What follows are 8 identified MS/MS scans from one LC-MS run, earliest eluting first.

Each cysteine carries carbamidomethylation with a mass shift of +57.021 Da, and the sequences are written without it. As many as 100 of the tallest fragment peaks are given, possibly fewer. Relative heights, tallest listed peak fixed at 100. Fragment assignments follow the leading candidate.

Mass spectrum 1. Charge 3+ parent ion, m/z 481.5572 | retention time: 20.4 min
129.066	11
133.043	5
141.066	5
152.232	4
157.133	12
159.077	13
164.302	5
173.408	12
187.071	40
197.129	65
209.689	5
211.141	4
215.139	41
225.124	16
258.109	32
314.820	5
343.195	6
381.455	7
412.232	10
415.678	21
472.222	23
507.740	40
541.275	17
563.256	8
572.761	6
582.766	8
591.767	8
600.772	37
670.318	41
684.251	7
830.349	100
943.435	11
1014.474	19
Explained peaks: 412.232 y4, 541.275 y5, 670.318 y6, 830.349 y7, 415.678 y7 2+, 943.435 y8, 472.222 y8 2+, 1014.474 y9, 507.740 y9 2+, 600.772 y11 2+, 563.256 y10-H2O 2+, 591.767 y11-H2O 2+, 225.124 b2-H2O, 215.139 a2, 159.077 int. GE-CO, 187.071 int. GE, 258.109 int. GEA, 133.043 imm. C(cam)
Suggested sequence: EIGEALCEEGHAK (0.99)
PTMs: only the fixed ones | Source protein: Putative peptidase (FEAC_01050, A0A0D8FXW7)

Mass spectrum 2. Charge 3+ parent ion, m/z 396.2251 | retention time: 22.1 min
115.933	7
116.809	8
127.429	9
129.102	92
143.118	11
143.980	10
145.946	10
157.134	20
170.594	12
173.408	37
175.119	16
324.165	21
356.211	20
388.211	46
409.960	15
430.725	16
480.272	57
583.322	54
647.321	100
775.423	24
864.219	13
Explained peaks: 175.119 y1, 647.321 y5, 324.165 y5 2+, 775.423 y6, 388.211 y6 2+, 480.272 y8 2+, 583.322 y5-CH4SO, 356.211 y6-CH4SO 2+
Suggested sequence: GGIAIKPM[+15.9949]VER (0.90)
PTMs: oxidation on M8 | Source protein: NADPH-dependent 7-cyano-7-deazaguanine reductase (queF, A0A0D8FRC6)

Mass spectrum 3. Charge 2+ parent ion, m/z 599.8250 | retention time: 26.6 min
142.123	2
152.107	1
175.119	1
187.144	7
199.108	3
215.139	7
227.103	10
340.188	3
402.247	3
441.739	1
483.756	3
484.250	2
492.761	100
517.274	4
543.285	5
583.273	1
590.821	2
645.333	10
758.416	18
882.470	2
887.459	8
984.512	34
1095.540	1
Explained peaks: 175.119 y1, 402.247 y3, 517.274 y4, 645.333 y5, 758.416 y6, 887.459 y7, 984.512 y8, 492.761 y8 2+, 543.285 y9 2+, 215.139 b2, 483.756 y8-H2O 2+, 484.250 y8-NH3 2+, 187.144 a2, 590.821 parent-H2O 2+, 199.108 int. TP, 227.103 int. PE, 340.188 int. PEI, 583.273 int. PEIQD
Suggested sequence: LTPEIQDNIR (0.99)
PTMs: none | Source protein: L-glyceraldehyde 3-phosphate reductase (gpr1, A0A0D8FWV0)

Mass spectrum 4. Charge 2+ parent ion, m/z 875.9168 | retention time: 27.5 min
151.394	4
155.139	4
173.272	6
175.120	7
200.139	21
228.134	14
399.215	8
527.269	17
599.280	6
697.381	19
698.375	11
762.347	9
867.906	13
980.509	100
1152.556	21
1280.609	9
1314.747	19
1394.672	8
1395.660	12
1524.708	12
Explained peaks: 175.120 y1, 399.215 y3, 527.269 y5, 697.381 y7, 980.509 y9, 1152.556 y11, 1280.609 y12, 1394.672 y13, 762.347 y14 2+, 228.134 b2, 599.280 b5, 200.139 a2
Suggested sequence: NIENQGDPWGLGASHR (0.99)
PTMs: none | Source protein: Anaerobic glycerol-3-phosphate dehydrogenase subunit C (glpC1, A0A0D8FV79)

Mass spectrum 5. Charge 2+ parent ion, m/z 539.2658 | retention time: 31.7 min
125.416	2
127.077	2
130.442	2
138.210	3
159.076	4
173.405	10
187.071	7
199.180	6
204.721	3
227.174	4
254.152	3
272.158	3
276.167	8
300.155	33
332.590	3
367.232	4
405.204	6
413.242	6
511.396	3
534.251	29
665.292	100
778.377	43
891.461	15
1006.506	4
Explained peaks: 276.167 y2, 534.251 y4, 665.292 y5, 778.377 y6, 891.461 y7, 187.071 b2, 300.155 b3, 413.242 b4, 159.076 a2, 272.158 a3, 199.180 int. LL-CO, 227.174 int. LL
Suggested sequence: ADLLMEETR (0.99)
PTMs: none | Source protein: Dihydroorotase (pyrC, A0A0D8FVS4)

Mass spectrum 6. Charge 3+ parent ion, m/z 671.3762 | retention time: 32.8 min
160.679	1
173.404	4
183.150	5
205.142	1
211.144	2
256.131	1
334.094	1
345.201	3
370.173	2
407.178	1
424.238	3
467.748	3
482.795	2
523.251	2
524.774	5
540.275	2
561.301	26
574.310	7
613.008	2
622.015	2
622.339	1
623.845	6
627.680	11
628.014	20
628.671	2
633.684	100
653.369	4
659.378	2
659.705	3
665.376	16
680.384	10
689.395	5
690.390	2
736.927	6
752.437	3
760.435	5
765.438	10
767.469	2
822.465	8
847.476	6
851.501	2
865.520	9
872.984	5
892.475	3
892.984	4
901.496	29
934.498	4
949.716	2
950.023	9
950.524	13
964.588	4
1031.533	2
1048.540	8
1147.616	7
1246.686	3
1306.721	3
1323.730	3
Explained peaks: 561.301 y5, 689.395 y6, 345.201 y6 2+, 760.435 y7, 847.476 y8, 424.238 y8 2+, 934.498 y9, 467.748 y9 2+, 1048.540 y10, 524.774 y10 2+, 1147.616 y11, 574.310 y11 2+, 1246.686 y12, 623.845 y12 2+, 680.384 y13 2+, 736.927 y14 2+, 765.438 y15 2+, 822.465 y16 2+, 872.984 y17 2+, 901.496 y18 2+, 950.023 y19 2+, 633.684 y19 3+, 211.144 b2, 540.275 b6, 653.369 b7, 865.520 b9, 964.588 b10, 1323.730 b14, 892.984 y18-NH3 2+, 523.251 b6-NH3, 1306.721 b14-NH3, 183.150 a2, 665.376 parent-H2O 3+, 256.131 int. PGT, 370.173 int. PGTN, 950.524 y19 2+ 13C
Suggested sequence: LPGTNGLLVVNSSAKPSTTR (0.99)
PTMs: none | Source protein: Uncharacterized protein (FEAC_08130, A0A0D8FWQ7)

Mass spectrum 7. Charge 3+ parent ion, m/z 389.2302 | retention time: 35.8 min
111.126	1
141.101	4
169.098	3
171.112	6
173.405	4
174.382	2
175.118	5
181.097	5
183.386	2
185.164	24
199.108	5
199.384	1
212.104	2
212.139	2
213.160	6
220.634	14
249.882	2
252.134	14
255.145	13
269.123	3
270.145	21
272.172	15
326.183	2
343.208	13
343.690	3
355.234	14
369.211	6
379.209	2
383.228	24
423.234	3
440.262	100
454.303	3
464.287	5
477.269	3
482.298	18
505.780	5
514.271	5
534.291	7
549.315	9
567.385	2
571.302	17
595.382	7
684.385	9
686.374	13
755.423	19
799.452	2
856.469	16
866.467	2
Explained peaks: 175.118 y1, 272.172 y2, 343.208 y3, 440.262 y4, 220.634 y4 2+, 571.302 y5, 684.385 y6, 755.423 y7, 856.469 y8, 477.269 y9 2+, 213.160 b2, 482.298 b5, 595.382 b6, 255.145 y2-NH3, 326.183 y3-NH3, 423.234 y4-NH3, 464.287 b5-H2O, 185.164 a2, 454.303 a5, 567.385 a6, 383.228 parent-H2O 3+, 141.101 int. PA-CO, 169.098 int. PA, 171.112 int. PT-CO, 181.097 int. PT-H2O, 199.108 int. PT, 252.134 int. PTA-H2O, 270.145 int. PTA, 514.271 int. PTALM
Suggested sequence: VIPTALMPAPR (0.99)
PTMs: none | Source protein: Putative dihydroneopterin aldolase (folB, A0A0D8FUL9)

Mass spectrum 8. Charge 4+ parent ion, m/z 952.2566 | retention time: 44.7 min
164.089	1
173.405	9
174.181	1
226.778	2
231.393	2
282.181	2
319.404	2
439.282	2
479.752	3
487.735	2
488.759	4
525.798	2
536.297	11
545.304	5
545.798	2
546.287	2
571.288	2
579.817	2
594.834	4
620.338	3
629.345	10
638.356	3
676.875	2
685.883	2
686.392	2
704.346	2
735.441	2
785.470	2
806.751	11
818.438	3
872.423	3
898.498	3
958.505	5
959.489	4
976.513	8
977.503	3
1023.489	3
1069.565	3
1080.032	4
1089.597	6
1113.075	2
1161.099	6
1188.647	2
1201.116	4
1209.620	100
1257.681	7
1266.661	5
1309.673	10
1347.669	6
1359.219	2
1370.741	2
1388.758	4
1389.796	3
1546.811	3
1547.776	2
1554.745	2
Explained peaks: 735.441 y6, 898.498 y7, 1546.811 y13, 1161.099 y20 2+, 1209.620 y21 2+, 806.751 y21 3+, 1309.673 y23 2+, 1359.219 y24 2+, 818.438 b8, 976.513 b10, 488.759 b10 2+, 1089.597 b11, 545.304 b11 2+, 1188.647 b12, 594.834 b12 2+, 638.356 b13 2+, 1388.758 b14, 1201.116 y21-NH3 2+, 958.505 b10-H2O, 959.489 b10-NH3, 479.752 b10-H2O 2+, 536.297 b11-H2O 2+, 1257.681 b13-H2O, 629.345 b13-H2O 2+, 1370.741 b14-H2O, 685.883 b14-H2O 2+, 686.392 b14-NH3 2+, 620.338 int. PPSPLQ
Suggested sequence: SSTKPAFVGTLVSLPPSPLQHDSPTSYLYFTNLLK (0.90)
PTMs: none | Source protein: Uncharacterized protein (FEAC_08730, A0A0D8FWT2)

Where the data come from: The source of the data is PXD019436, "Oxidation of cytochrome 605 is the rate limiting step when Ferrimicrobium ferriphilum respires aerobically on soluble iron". Species: Ferrimicrobium acidiphilum DSM 19497. Recorded for this sample: strain: DSM 19497; material: cells. The digesting enzyme was trypsin. Fragmentation: HCD; instrument: Orbitrap Fusion.